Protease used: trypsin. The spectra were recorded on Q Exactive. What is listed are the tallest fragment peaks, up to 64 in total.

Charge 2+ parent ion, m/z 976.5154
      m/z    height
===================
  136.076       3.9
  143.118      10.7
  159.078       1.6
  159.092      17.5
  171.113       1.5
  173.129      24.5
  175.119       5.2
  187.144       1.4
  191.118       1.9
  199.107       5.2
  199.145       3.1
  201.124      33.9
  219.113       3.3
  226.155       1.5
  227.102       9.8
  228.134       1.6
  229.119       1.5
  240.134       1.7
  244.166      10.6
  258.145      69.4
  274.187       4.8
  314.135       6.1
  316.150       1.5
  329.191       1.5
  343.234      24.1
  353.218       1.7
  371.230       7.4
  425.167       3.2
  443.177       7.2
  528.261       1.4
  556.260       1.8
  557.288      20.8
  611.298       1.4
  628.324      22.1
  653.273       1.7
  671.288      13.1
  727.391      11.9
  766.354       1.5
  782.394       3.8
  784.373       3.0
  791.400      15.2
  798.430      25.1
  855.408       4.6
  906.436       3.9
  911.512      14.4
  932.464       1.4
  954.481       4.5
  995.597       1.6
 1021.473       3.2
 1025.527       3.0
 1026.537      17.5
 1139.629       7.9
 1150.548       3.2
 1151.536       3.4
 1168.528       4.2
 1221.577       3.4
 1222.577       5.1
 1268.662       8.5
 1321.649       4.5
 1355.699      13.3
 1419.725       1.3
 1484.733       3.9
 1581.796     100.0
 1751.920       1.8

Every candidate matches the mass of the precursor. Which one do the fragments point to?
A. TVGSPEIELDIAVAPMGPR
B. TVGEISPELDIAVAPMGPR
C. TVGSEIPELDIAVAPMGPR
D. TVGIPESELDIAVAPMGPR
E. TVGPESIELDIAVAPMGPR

It's D: TVGIPESELDIAVAPMGPR.

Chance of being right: 0.99
Matched peaks:
ion	m/z
int GI-CO	143.12
int GI	171.11
a2+	173.13
y1+	175.12
int PE-CO	199.11
b2+	201.12
int PE	227.10
int LD	229.12
b3-H2O+	240.13
b3+	258.15
int PES	314.14
y3+	329.19
a4+	343.23
b4-H2O+	353.22
b4+	371.23
int PESE	443.18
int PESEL	556.26
y5+	557.29
y6-NH3+	611.30
y6+	628.32
int PESELD	671.29
y7+	727.39
y15-H2O++	782.39
y15++	791.40
y8+	798.43
y9+	911.51
y10+	1026.54
y11+	1139.63
y12+	1268.66
y13+	1355.70
y14+	1484.73
y15+	1581.80